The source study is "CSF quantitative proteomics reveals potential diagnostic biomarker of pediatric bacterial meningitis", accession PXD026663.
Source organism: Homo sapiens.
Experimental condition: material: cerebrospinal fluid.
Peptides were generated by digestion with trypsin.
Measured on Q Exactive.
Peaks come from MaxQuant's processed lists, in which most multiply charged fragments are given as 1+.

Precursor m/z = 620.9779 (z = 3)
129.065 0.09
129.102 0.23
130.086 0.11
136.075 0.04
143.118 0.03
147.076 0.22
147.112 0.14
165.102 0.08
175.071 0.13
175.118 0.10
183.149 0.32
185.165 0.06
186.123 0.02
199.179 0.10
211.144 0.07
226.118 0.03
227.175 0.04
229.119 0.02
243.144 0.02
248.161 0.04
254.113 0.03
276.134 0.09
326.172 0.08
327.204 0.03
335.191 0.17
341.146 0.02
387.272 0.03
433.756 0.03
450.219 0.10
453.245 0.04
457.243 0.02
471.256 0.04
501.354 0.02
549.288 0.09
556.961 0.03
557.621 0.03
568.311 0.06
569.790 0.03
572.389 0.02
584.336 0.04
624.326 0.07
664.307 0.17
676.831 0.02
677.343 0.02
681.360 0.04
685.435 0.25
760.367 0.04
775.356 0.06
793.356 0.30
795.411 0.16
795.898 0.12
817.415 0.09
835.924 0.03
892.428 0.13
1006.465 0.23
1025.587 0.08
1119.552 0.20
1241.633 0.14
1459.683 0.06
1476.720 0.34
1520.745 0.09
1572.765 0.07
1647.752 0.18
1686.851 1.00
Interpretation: SSPLDNKLNVEDVDSTK (prob. 0.99)
Mods: none | Theoretical neutral mass: 1859.9113 Da | Precursor mass error: +0.3 ppm | Bonds covered: 14 of 16 | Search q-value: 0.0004 | Species: Homo sapiens | Observed mass: 1859.912 Da
Marked peaks: y1-H2O 129.102, y1-NH3 130.086, a2 147.076, y1 147.112, b2 175.071, internal PL-CO 183.149, internal PL 211.144, internal LD 229.119, internal NK 243.144, y2 248.161, b3-H2O 254.113, internal PLD 326.172, internal LNV 327.204, y3 335.191, y4 450.219, internal LDNK 471.256, y5 549.288, internal PLDNK 568.311, y11++ 624.326, y6 664.307, y7-H2O 775.356, y7 793.356, y14++ 795.411, y8 892.428, y9 1006.465, y10 1119.552, y13-NH3 1459.683, y13 1476.720, y14-NH3 1572.765, y15 1686.851